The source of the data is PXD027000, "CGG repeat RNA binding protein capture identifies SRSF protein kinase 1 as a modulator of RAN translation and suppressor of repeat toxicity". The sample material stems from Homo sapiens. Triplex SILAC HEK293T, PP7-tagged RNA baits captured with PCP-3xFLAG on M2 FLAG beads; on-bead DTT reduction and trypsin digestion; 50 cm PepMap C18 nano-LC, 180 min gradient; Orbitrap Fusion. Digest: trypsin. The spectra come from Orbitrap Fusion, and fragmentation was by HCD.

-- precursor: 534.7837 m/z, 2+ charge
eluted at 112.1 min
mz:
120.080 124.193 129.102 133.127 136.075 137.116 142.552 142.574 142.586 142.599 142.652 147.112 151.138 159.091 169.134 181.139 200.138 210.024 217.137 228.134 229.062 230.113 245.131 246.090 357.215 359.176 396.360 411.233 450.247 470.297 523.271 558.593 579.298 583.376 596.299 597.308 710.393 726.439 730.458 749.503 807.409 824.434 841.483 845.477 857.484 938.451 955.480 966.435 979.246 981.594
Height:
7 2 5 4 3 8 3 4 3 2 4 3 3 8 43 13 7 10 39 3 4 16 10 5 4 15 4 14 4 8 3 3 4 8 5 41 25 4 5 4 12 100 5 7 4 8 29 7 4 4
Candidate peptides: {"LMNLWTER[Label:13C(6)]": "high"}
Formula: C41[13C]6H75N13O13S; Calculated monoisotopic mass: 1067.5529 Da; Share of listed intensity explained: 62%; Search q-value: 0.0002; Precursor neutral mass: 1067.553 Da; Order not shown by the fragments: T6-E7
Fragment ions:
- 159.091: Imm-W
- 181.139: y1
- 200.138: internal NL-28
- 217.137: a2
- 228.134: internal NL
- 245.131: b2
- 246.090: internal MN
- 359.176: b3
- 411.233: y3
- 579.298: y4-18
- 597.308: y4
- 710.393: y5
- 807.409: y6-17
- 824.434: y6
- 938.451: y7-17
- 955.480: y7